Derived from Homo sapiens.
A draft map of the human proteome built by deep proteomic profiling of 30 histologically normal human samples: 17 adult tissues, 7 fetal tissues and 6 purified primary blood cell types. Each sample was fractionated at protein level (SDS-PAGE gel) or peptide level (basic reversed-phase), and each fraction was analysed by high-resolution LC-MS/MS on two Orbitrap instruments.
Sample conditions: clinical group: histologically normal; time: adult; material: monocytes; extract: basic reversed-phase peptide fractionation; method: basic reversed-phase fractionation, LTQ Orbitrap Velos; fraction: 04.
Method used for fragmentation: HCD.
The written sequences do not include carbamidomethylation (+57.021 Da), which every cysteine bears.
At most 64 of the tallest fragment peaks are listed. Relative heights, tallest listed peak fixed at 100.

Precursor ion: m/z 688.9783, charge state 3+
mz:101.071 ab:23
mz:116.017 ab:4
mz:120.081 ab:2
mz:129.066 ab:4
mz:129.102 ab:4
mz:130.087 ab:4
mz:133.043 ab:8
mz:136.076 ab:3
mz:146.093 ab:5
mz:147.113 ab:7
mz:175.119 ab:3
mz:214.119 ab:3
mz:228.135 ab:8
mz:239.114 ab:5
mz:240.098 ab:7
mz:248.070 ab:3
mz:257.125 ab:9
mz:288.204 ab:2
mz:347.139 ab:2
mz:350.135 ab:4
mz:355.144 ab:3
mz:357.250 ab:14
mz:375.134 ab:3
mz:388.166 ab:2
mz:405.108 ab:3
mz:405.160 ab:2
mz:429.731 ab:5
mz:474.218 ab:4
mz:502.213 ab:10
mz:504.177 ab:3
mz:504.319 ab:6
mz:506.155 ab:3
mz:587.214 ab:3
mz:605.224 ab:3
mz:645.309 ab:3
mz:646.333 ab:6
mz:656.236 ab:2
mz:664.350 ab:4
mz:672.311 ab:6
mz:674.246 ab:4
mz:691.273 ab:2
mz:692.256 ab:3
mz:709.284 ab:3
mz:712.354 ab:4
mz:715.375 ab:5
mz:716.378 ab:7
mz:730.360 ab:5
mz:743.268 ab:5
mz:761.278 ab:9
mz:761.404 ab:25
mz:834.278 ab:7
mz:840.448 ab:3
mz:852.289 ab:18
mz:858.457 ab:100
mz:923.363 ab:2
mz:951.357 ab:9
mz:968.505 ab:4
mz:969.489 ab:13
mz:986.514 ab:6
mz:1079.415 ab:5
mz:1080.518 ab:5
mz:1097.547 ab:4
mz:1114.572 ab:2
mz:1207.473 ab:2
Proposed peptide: VN[Deamidated]CETSCVQQPPCFPLK [secure, 99%]
Modified residues: deamidation on N2
Intensity explained: 75%
Protein match: Myeloperoxidase (MPO, P05164)
Protein positions: 279-295
Precursor neutral mass: 2063.913 Da
Order taken from the database: V1-C3, P15-L16
Peak identities: 147.113 y1, 357.250 y3, 504.319 y4, 664.350 y5, 761.404 y6, 858.457 y7, 429.731 y7(2+), 986.514 y8, 1114.572 y9, 375.134 b3, 504.177 b4, 605.224 b5, 692.256 b6, 852.289 b7, 951.357 b8, 1079.415 b9, 1207.473 b10, 129.102 y1-H2O, 130.087 y1-NH3, 969.489 y8-NH3, 1097.547 y9-NH3, 587.214 b5-H2O, 674.246 b6-H2O, 834.278 b7-H2O, 347.139 a3, 923.363 a8, 228.135 internal VQ, 248.070 internal SC, 257.125 internal QQ, 355.144 internal PPC, 388.166 internal CVQ, 405.108 internal N[Deamidated]CE, 405.160 internal PCF, 502.213 internal PPCF, 506.155 internal N[Deamidated]CET, 712.354 internal PPCFPL, 101.071 Q immonium, 120.081 F immonium, 133.043 C(cam) immonium